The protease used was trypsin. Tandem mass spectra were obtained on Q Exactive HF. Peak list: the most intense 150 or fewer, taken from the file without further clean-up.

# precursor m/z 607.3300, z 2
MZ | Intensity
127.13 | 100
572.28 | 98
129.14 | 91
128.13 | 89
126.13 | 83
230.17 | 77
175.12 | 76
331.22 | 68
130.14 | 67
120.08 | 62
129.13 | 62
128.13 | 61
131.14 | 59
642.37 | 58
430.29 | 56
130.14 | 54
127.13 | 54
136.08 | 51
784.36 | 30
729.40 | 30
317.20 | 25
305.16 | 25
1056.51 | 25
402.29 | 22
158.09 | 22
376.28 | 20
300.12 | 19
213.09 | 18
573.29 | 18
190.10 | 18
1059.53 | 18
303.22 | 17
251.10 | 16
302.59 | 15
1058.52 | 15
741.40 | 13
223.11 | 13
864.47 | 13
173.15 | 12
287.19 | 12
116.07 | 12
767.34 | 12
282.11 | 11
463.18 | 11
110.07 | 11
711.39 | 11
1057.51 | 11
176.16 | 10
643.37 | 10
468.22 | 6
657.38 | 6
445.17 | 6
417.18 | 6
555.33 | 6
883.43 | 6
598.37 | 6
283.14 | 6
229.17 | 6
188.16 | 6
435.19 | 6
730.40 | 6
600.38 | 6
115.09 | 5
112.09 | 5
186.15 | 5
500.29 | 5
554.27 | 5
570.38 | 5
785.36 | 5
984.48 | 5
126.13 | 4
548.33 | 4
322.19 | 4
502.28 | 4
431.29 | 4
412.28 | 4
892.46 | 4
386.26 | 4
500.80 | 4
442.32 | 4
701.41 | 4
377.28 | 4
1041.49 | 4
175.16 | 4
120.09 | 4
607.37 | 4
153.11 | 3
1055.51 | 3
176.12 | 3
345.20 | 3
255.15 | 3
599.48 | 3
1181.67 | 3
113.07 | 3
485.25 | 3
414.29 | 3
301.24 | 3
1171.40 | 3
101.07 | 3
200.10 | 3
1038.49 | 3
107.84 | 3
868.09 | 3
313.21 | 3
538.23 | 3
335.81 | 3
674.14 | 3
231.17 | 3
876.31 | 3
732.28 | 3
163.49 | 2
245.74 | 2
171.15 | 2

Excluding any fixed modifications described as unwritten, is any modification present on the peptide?
Yep: a TMT 6/10/11-plex tag on the N-terminus.

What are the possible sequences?
[TMT6plex]-TVPDSYFR
Confidence: firm, 99%

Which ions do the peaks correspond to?
127.13 (reporter) | 572.28 (y4) | 129.14 (reporter) | 128.13 (reporter) | 126.13 (reporter) | 230.17 (cleaved tag) | 175.12 (y1) | 331.22 (b1) | 130.14 (reporter) | 120.08 (imm(F)) | 129.13 (reporter) | 128.13 (reporter) | 131.14 (reporter) | 642.37 (b4) | 430.29 (b2) | 130.14 (reporter) | 127.13 (reporter) | 136.08 (imm(Y)) | 784.36 (y6) | 729.40 (b5) | 305.16 (y2-NH3) | 402.29 (a2) | 158.09 (y1-NH3) | 300.12 (int(PDS)) | 213.09 (int(PD)) | 573.29 (y4 iso1) | 303.22 (a1) | 251.10 (int(SY)) | 223.11 (int(SY-CO)) | 864.47 (a6) | 767.34 (y6-NH3) | 282.11 (int(PDS-H2O)) | 463.18 (int(PDSY)) | 711.39 (b5-H2O) | 643.37 (b4 iso1) | 468.22 (y3-NH3) | 883.43 (y7) | 730.40 (b5 iso1) | 112.09 (imm(R-NH3)) | 554.27 (y4-H2O) | 126.13 (reporter) | 322.19 (y2) | 431.29 (b2 iso1) | 412.28 (b2-H2O) | 892.46 (b6) | 176.12 (y1 iso1) | 485.25 (y3) | 231.17 (cleaved tag iso1)

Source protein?
Fibromodulin (Fmod, P50608), residues 258 to 265.

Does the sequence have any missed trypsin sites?
No missed cleavages.

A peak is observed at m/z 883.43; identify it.
m/z 883.43 is assigned as y7, that is, the last 7 residues (VPDSYFR), charge 1+.